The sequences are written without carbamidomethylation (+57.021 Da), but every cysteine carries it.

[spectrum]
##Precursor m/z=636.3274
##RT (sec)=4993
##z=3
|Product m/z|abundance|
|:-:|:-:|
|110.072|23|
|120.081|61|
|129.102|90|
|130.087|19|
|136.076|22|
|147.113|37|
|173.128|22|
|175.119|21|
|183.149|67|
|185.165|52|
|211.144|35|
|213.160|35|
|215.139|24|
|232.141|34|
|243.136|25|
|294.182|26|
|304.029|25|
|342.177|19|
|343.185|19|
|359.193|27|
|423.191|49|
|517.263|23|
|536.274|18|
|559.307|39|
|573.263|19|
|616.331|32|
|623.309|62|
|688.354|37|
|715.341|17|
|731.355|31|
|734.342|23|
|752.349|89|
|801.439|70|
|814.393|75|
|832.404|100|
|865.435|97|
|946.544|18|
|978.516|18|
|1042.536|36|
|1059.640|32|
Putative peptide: SSDKVVDTPIIESIM(+15.99)EK
How sure: almost certain
PTMs: oxidation on M15
Formula: C81H139N19O31S
Calculated mass: 1905.9605 Da
Precursor mass error: -0.1 ppm
Share of listed intensity explained: 72%
Taxon: Helicobacter cinaedi
Observed mass: 1905.960 Da
Peak annotations:
147.113	y(1)
423.191	y(3)
536.274	y(4)
623.309	y(5)
752.349	y(6)
865.435	y(7)
978.516	y(8)
517.263	b(5)
616.331	b(6)
731.355	b(7)
832.404	b(8)
1042.536	b(10)
129.102	y(1)-H2O
130.087	y(1)-NH3
359.193	y(3)-CH4SO
559.307	y(5)-CH4SO
688.354	y(6)-CH4SO
734.342	y(6)-H2O
801.439	y(7)-CH4SO
814.393	b(8)-H2O
183.149	int(PI-CO)
211.144	int(PI)
215.139	int(IE-CO)
243.136	int(IE)

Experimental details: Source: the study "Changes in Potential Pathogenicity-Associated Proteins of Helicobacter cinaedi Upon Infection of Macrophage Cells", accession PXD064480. Sample origin: Helicobacter cinaedi CCUG 18818 = ATCC BAA-847. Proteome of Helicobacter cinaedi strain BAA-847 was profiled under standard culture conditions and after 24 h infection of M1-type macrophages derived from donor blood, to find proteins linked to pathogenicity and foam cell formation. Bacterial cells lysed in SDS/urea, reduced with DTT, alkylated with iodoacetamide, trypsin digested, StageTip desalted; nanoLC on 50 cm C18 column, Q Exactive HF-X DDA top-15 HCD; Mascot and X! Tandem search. The sample: strain: ATCC BAA-847. Digestion protease: trypsin.